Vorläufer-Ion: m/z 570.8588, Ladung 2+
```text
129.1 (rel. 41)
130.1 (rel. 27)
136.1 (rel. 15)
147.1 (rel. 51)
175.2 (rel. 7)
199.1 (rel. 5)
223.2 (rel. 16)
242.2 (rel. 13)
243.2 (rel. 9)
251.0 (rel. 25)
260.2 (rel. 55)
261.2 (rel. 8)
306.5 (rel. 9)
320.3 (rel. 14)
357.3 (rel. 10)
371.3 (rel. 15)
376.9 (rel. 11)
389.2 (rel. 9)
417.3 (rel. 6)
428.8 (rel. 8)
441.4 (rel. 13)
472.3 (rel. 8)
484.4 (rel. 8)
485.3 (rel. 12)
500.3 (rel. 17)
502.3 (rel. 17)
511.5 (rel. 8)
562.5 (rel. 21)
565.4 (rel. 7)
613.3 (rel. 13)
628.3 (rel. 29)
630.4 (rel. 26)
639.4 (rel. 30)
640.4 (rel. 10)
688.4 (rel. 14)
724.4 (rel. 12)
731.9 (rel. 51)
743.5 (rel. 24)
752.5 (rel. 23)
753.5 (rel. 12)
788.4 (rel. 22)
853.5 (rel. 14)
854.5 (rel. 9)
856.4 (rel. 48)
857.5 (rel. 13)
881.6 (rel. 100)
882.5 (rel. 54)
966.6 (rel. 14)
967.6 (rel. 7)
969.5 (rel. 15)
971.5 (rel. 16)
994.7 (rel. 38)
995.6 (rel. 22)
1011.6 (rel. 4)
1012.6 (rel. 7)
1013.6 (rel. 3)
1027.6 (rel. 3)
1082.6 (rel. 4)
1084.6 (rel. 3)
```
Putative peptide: LRQLQLELK
Reliability: 99%
PTMs: none
Monoisotopic mass: 1139.7026 Da
Mass error: +0.4 ppm
Share of listed intensity explained: 58%
Cleavages seen: 7 of 8
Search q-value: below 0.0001
Taxon: Mus musculus
Precursor neutral mass: 1139.703 Da
Stretches of unproven order: R2-Q3
Peak assignments:
129.1,y_1-H2O
147.1,y_1
242.2,y_2-H2O or a_2
260.2,y_2
320.3,b_5^2
371.3,y_3-H2O
376.9,b_6^2
389.2,y_3
441.4,b_7^2
484.4,y_4-H2O
485.3,y_4-NH3
502.3,y_4
613.3,y_5-NH3
630.4,y_5
639.4,b_5
640.4,b_5 isotope
743.5,y_6
752.5,b_6
753.5,b_6 isotope
853.5,y_7-H2O or a_7
881.6,b_7
882.5,b_7 isotope
966.6,a_8
994.7,b_8
995.6,b_8 isotope
1027.6,y_8

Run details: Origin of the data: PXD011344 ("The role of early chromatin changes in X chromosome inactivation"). The sample analysed here came from Mus musculus. The study examines the order of chromatin and transcription changes during X chromosome loss of activity, induced by doxycycline-driven Xist expression in female mouse embryonic stem cells. To find HDAC3 interaction partners, anti-FLAG immunoprecipitations from endogenously 3xFLAG-tagged HDAC3 cells were compared with untagged parental cells by label-free mass spectrometry, in five replicates each. Sample conditions: strain: TX1072 female embryonic stem cell line or derived clone; material: embryonic stem cell nuclear extract; extract: anti-FLAG immunoprecipitation, on-bead digest. Cleavage enzyme: trypsin. The measurements used Orbitrap Fusion as the mass spectrometer and HCD for fragmentation. Low-resolution MS/MS; allow 0.5 m/z on fragment masses.